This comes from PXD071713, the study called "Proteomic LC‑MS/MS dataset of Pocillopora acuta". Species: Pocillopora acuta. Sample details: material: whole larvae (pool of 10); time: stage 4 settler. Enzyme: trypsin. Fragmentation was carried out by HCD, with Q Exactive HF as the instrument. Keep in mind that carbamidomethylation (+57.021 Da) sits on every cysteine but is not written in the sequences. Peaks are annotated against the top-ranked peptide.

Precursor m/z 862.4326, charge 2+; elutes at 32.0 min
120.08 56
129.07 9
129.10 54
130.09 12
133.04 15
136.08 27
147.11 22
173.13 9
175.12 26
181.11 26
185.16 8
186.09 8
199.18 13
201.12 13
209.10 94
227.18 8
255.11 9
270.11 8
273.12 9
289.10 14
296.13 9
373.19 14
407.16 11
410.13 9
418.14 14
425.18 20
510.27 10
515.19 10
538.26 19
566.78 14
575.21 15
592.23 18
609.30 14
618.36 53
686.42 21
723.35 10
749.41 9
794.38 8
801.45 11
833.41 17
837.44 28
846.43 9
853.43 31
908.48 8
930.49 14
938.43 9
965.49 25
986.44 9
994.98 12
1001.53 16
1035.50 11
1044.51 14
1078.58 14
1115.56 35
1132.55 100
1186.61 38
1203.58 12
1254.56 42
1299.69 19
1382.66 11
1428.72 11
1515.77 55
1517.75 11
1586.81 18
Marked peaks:
y1+: 175.12
y6+: 686.42
y7+: 801.45
y8+: 930.49
y9+: 1001.53
y10+: 1115.56
y11+: 1186.61
y12+: 1299.69
y13+: 1428.72
y14+: 1515.77
y15+: 1586.81
b2+: 209.10
b3+: 296.13
b4+: 425.18
b5+: 538.26
b6+: 609.30
b7+: 723.35
b8+: 794.38
b4-H2O+: 407.16
a2+: 181.11
a5+: 510.27
prec-H2O++: 853.43
Sequences that fit:
1. HASELANAEDVAEVLR (99%)
Precursor error: -1.8 ppm
Share of listed intensity explained: 40%
Neutral mass: 1722.851 Da
Order taken from the database: V11-L15
Another precursor seems to contribute: GDFSNAPGDNMPFQVK, 2+, precursor 862.39. Ions: y1+ 147.11, y5+ 618.36, y9+ 1035.50, y10+ 1132.55, y11+ 1203.58